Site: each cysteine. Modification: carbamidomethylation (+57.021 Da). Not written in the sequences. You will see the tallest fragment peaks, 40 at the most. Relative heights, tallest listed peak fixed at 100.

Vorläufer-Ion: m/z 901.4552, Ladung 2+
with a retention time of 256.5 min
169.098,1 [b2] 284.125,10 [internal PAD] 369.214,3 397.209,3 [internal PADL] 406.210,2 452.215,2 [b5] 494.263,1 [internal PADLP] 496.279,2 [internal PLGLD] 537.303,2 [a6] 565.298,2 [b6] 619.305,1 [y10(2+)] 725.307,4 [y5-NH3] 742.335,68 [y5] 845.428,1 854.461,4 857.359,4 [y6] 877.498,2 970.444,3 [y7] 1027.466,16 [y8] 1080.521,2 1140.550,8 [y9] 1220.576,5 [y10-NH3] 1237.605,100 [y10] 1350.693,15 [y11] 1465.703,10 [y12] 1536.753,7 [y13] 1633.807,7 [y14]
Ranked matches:
1. PAPADLPLGLDPFCYR | secure
Mods: only the fixed ones | Formula: C83H124N20O23S | Mass error: +5.0 ppm | Share of listed intensity explained: 95% | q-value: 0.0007 | Residues the ladder does not order: P1-A2, P12-R16

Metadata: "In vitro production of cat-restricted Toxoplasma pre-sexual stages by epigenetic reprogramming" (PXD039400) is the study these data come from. Organisms in this study: Homo sapiens and Toxoplasma gondii RH. Digestion protease: trypsin. For these measurements the instrument was Q Exactive HF.